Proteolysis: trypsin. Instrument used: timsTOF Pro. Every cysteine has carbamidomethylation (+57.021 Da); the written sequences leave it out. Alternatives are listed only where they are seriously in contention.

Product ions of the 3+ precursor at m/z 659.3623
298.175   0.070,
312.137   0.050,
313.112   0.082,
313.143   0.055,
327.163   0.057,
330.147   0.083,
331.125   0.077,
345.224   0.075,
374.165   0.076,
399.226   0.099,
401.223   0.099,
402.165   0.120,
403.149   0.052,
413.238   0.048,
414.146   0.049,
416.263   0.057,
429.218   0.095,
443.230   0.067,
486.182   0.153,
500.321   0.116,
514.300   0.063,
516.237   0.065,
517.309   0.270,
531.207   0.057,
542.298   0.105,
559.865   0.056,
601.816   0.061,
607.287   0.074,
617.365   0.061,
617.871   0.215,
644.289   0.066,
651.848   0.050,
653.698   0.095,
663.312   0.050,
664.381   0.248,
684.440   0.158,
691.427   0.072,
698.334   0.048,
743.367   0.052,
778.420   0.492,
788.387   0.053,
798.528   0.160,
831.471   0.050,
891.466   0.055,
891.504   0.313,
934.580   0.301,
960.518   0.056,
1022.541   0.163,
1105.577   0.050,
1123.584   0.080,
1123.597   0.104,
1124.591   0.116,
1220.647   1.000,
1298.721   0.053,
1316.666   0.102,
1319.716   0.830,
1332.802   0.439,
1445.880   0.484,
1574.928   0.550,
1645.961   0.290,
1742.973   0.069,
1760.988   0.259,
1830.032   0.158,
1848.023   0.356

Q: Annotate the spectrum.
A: b4-H2O = 313.112 | b4 = 331.125 | a5 = 374.165 | internal LVDA = 399.226 | b5 = 402.165 | internal SDAE = 403.149 | internal AELV = 413.238 | y5 = 500.321 | b6 = 531.207 | y11^2+ = 559.865 | y12^2+ = 617.365 | b7 = 644.289 | precursor-NH3^3+ = 653.698 | y7 = 684.440 | b8 = 743.367 | y9 = 934.580 | y13 = 1332.802 | y14 = 1445.880 | y15 = 1574.928 | y16 = 1645.961 | y17-H2O = 1742.973 | y17 = 1760.988 | y18-H2O = 1830.032 | y18 = 1848.023

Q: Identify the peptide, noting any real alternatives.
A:
1. GASDAELVDAIHLAIGAKPK | firm
Apparently also in the isolation window: VPTMLNFTAGIR/2 at m/z 660.36, with b3 = 298.175 | y3 = 345.224 | y4 = 416.263 | b4 = 429.218 | y5 = 517.309 | b5 = 542.298 | y6 = 664.381 | y7 = 778.420 | y8 = 891.504 | y9 = 1022.541 | y10 = 1123.597 | y11 = 1220.647